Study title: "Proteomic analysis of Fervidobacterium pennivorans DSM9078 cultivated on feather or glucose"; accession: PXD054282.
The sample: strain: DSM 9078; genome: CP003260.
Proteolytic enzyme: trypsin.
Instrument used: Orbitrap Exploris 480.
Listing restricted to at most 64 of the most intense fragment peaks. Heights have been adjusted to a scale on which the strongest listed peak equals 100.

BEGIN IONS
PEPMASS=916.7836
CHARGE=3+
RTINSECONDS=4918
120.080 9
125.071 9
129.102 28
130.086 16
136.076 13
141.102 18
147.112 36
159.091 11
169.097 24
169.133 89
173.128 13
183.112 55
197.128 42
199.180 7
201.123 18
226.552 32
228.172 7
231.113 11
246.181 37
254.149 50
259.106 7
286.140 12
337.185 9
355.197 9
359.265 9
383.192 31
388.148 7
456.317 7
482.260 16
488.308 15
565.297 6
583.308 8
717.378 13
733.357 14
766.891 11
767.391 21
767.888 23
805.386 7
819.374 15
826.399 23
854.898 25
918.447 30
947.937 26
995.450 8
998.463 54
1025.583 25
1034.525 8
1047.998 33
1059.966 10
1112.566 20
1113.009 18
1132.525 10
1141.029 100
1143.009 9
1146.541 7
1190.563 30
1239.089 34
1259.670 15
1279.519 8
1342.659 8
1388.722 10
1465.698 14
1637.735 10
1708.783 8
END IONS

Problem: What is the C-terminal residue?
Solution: The residue is lysine (K).

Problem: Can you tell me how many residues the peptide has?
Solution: Residue count: 24.

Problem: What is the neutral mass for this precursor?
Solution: Using (m/z − 1.00728) × 3, the mass is 2747.329 Da.

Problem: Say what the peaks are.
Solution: 147.112 [y1]; 246.181 [y2]; 359.265 [y3]; 488.308 [y4]; 717.378 [y6]; 1465.698 [y11]; 733.357 [y11++]; 819.374 [y13++]; 1708.783 [y14]; 854.898 [y14++]; 947.937 [y15++]; 998.463 [y16++]; 1047.998 [y17++]; 1141.029 [y19++]; 1190.563 [y20++]; 1239.089 [y21++]; 826.399 [y21+++]; 201.123 [b2]; 129.102 [y1-H2O]; 130.086 [y1-NH3]; 228.172 [y2-H2O]; 1132.525 [y19-NH3++]; 183.112 [b2-H2O]; 254.149 [b3-H2O]; 173.128 [a2]; 141.102 [int. AP-CO]; 169.097 [int. AP]; 169.133 [int. PV-CO]; 197.128 [int. PV]; 286.140 [int. VGE]; 355.197 [int. SAPV]; 383.192 [int. PVGE]; 482.260 [int. PVGEV]; 583.308 [int. PVGEVT]; 136.076 [Imm-Y]; 159.091 [Imm-W]

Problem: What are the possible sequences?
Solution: LSAPVGEVTWAGDWQRYDNDEIVK (confidence 99%)